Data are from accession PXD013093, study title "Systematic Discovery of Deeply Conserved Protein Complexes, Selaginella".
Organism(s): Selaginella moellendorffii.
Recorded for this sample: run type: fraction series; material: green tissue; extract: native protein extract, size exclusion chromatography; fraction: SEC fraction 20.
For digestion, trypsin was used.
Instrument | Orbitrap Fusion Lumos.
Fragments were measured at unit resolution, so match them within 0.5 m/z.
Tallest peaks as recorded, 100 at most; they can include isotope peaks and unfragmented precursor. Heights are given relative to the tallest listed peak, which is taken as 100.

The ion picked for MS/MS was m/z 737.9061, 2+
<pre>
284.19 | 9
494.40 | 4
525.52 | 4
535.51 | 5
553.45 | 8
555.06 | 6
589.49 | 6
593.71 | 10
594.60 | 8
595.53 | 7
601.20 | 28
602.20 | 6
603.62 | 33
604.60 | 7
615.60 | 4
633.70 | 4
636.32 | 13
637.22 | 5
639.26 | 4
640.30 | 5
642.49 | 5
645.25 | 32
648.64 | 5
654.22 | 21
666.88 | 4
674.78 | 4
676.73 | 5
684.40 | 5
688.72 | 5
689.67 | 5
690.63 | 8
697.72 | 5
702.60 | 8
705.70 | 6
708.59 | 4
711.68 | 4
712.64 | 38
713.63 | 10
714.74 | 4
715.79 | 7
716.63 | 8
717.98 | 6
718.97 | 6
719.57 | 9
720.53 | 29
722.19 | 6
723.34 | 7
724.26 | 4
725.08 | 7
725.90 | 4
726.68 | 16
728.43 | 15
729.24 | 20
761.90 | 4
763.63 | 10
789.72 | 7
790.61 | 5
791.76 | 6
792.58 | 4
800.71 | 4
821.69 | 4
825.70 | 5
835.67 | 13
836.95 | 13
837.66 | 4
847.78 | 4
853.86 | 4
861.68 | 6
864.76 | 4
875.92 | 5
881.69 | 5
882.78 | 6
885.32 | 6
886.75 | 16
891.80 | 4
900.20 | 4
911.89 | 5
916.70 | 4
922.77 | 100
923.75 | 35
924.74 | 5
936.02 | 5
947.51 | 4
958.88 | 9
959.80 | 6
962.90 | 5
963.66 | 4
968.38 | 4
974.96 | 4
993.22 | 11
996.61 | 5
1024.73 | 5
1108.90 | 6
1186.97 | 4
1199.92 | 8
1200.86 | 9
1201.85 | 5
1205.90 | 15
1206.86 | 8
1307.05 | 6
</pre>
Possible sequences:
1) APTPWPLPPLETR: 99%
Modified residues: none; Chemical formula: C70H107N17O18; Error: -0.2 ppm; Cleavages seen: 9 of 12; Measured neutral mass: 1473.798 Da
Assigned peaks: 615.60 y5, 712.64 y6, 825.70 y7, 922.77 y8, 1108.90 y9, 1205.90 y10, 603.62 y10²⁺, 1307.05 y11, 654.22 y11²⁺, 702.60 y12²⁺, 553.45 b5, 763.63 b7, 1199.92 b11, 645.25 y11-H2O²⁺, 535.51 b5-H2O, 525.52 a5, 729.24 prec-H2O²⁺, 713.63 y6 iso1, 923.75 y8 iso1, 1206.86 y10 iso1